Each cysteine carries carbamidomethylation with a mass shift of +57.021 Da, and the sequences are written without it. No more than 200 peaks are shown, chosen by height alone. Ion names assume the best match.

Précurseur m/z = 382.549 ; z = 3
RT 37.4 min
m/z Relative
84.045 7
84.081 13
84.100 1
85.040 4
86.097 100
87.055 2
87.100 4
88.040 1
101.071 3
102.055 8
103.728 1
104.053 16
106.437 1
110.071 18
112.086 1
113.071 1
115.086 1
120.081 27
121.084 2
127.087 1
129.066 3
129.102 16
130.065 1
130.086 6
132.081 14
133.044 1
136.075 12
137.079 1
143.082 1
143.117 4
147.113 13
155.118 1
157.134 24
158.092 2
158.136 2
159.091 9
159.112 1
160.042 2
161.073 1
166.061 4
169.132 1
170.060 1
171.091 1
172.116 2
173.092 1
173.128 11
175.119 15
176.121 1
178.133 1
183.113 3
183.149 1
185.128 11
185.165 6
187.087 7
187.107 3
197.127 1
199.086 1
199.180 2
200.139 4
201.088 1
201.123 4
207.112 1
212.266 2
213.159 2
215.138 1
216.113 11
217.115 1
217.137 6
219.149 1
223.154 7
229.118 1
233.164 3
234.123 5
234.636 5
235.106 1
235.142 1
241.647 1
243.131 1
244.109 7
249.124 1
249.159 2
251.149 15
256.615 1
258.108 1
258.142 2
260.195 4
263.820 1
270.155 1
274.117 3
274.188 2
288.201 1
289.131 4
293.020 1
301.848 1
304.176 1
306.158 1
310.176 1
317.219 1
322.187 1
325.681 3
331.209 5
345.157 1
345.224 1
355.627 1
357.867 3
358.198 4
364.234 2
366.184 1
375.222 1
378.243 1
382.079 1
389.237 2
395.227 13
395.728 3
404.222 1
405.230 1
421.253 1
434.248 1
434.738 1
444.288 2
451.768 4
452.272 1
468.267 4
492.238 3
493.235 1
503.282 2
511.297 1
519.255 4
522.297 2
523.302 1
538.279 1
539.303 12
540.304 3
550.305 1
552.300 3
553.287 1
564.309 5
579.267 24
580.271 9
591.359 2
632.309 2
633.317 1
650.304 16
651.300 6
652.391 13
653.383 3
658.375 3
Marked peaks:
- y(1) +R, 175.119
- y(2) +V, 274.188
- y(3) +G, 331.209
- y(4) +H, 468.267
- y(4)^2, 234.636
- y(5) +A, 539.303
- y(5)^2, 270.155
- y(6) +I, 652.391
- y(7)^2 +H, 395.227
- y(7)^3, 263.820
- y(8)^2 +L, 451.768
- b(2) +GW, 244.109
- b(5)^2 +LHI, 304.176
- y(1)-NH3, 158.092
- a(2), 216.113
- int(HIA), 322.187
- int(LHI), 364.234
- Imm-L/I, 86.097
- Imm-H, 110.071
- Imm-R-NH3, 112.086
- Imm-W, 159.091
- Imm-L/I 13C, 87.100
- y(1) 13C, 176.121
- a(2) 13C, 217.115
- y(7)^2 13C, 395.728
- y(8)^2 13C, 452.272
- y(5) 13C, 540.304
Plausible peptides:
1) GWLHIAHGVR, 0.50
2) GWLHLAHGVR, 0.50
The I/L forms fit the peaks equally well.
Observed mass: 1144.625 Da

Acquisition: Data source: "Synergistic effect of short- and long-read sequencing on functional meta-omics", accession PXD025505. Sample details: organism: human gut metagenome; material: feces; clinical group: healthy; extract: protein fraction from sequential DNA/RNA/protein extraction, in-gel tryptic digest. Proteins were subjected to digestion with trypsin. MS used: Q Exactive HF.